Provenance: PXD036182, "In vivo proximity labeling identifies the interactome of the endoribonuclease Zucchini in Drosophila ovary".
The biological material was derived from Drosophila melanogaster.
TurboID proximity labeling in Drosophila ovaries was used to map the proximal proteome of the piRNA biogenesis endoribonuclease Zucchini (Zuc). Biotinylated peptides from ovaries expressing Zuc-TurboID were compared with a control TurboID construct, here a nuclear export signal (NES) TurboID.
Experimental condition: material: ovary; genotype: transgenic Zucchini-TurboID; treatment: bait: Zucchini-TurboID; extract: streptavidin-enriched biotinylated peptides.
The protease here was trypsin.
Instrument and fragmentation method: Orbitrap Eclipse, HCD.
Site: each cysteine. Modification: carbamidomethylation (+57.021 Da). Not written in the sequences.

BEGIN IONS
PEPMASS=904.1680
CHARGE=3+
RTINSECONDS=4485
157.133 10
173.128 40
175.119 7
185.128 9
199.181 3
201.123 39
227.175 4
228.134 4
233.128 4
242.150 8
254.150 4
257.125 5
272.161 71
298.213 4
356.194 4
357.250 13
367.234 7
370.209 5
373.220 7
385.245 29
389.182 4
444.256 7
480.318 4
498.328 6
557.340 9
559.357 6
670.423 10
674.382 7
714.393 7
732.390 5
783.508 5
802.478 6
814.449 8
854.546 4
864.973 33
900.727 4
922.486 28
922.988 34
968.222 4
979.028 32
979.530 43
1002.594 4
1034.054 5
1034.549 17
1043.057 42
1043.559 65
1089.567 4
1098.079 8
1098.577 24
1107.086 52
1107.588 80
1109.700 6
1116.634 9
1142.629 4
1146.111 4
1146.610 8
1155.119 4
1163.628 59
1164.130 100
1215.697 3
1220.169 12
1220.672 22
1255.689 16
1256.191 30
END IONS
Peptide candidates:
- SIAILQQIDTSIRECQALILAPTR, probability 99%
PTMs: only the fixed ones
Cleavages seen: 18 of 23
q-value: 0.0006
Termini: one end was not made by the enzyme
Residues the ladder does not order: S1-I2, S11-I12, R13-E14, C15-Q16, P22-T23
Annotation: IA-CO internal 157.13, a2+ 173.13, y1+ 175.12, IA internal 185.13, IL-CO internal 199.18, b2+ 201.12, IL internal 227.18, LQ internal 242.15, b3-H2O+ 254.15, QQ internal 257.13, b3+ 272.16, IAI internal 298.21, y3-NH3+ 356.19, a4+ 357.25, b4-H2O+ 367.23, LQQ internal 370.21, y3+ 373.22, b4+ 385.25, y4+ 444.26, b5-H2O+ 480.32, b5+ 498.33, y5+ 557.34, y6+ 670.42, y12++ 714.39, y7+ 783.51, y14++ 814.45, y8+ 854.55, y15++ 864.97, y16++ 922.49, y16++ M+1 922.99, y17++ 979.03, y17++ M+1 979.53, y18-H2O++ 1034.05, y18-NH3++ 1034.55, y18++ 1043.06, y18++ M+1 1043.56, y19-H2O++ 1098.08, y19-NH3++ 1098.58, y19++ 1107.09, y19++ M+1 1107.59, y10+ 1142.63, y20-NH3++ 1155.12, y20++ 1163.63, y20++ M+1 1164.13, y21++ 1220.17, y21++ M+1 1220.67, y22++ 1255.69, y22++ M+1 1256.19